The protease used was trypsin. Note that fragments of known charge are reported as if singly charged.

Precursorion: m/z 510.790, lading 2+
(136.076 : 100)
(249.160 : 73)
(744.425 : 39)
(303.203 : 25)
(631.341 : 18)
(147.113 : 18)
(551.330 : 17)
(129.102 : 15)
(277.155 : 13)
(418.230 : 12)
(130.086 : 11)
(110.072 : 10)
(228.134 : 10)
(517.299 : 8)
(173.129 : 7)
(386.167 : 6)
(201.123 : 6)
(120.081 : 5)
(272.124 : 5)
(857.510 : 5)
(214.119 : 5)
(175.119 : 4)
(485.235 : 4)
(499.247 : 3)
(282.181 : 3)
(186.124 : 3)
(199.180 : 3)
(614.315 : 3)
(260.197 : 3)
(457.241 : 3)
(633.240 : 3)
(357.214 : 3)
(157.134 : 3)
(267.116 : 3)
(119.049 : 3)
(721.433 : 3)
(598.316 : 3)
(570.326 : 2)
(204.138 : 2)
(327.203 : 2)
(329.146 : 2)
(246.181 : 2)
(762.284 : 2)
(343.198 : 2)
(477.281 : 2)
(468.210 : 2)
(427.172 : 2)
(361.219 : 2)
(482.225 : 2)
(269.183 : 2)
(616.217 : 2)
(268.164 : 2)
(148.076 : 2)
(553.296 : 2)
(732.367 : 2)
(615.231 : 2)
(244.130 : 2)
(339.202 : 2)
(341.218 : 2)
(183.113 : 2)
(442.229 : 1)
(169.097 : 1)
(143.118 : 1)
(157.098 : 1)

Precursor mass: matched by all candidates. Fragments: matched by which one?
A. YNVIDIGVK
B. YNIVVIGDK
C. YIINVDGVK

Select C (YIINVDGVK).

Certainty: 99%
Interpreted peaks: y1-H2O at 129.102 | y1-NH3 at 130.086 | Y immonium at 136.076 | y1 at 147.113 | int(GV) at 157.098 | int(NV-CO) at 186.124 | int(NV) at 214.119 | int(IN) at 228.134 | y2 at 246.181 | a2 at 249.160 | int(VDG) at 272.124 | b2 at 277.155 | y3 at 303.203 | int(INV) at 327.203 | int(NVD) at 329.146 | int(IIN) at 341.218 | int(NVDG) at 386.167 | y4 at 418.230 | int(INVD) at 442.229 | y5 at 517.299 | y6-NH3 at 614.315 | y6 at 631.341 | y7 at 744.425 | y8 at 857.510